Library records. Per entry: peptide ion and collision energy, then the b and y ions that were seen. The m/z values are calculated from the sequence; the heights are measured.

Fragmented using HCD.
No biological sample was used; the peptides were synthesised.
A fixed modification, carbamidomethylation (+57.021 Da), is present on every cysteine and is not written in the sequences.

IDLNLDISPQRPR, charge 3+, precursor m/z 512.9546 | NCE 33
175.12:24 "y1"|229.12:35 "b2"|272.17:10 "y2"|327.20:12 "y5++"|342.20:13 "b3"|
370.71:13 "y6++"|427.25:86 "y7++"|456.25:6 "b4"|484.77:27 "y8++"|541.31:32 "y9++"|
569.33:2 "b5"|598.33:68 "y10++"|653.38:10 "y5"|654.87:79 "y11++"|712.39:100 "y12++"|
740.42:11 "y6"|853.50:3 "y7"|968.53:4 "y8"|1081.61:2 "y9"

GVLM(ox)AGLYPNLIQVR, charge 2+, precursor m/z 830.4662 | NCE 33
157.10:7 "b2"|175.12:13 "y1"|270.18:19 "b3"|274.19:5 "y2"|402.25:10 "y3"|
417.22:5 "b4"|420.26:2 "y7++"|488.25:5 "b5"|515.33:6 "y4"|545.28:4 "b6"|
628.41:3 "y5"|658.36:3 "b7"|742.46:3 "y6"|821.42:3 "b8"|839.51:100 "y7"|
918.48:11 "b9"|1002.57:65 "y8"|1115.66:17 "y9"|1172.68:55 "y10"|1243.72:50 "y11"|
1258.69:3 "b12"|1390.75:4 "y12"

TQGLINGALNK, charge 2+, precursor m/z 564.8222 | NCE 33
147.11:1 "y1"|230.11:100 "b2"|261.16:1 "y2"|445.28:1 "y4"|513.30:1 "b5"|
627.35:4 "b6"|684.37:1 "b7"|755.40:1 "b8"|868.49:1 "b9"

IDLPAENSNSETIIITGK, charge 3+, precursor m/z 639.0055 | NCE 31
147.11:68 "y1"|204.13:30 "y2"|229.12:100 "b2"|305.18:60 "y3"|322.72:2 "y6++"|
342.20:21 "b3"|418.27:36 "y4"|510.29:12 "b5"|531.35:41 "y5"|644.43:19 "y6"|
745.48:21 "y7"|753.38:4 "b7"|787.41:54 "y15++"|840.41:9 "b8"|874.52:9 "y8"|
954.45:2 "b9"|961.56:21 "y9"|1041.48:2 "b10"|1075.60:9 "y10"|1162.63:3 "y11"|
1170.53:5 "b11"|1476.75:1 "y14"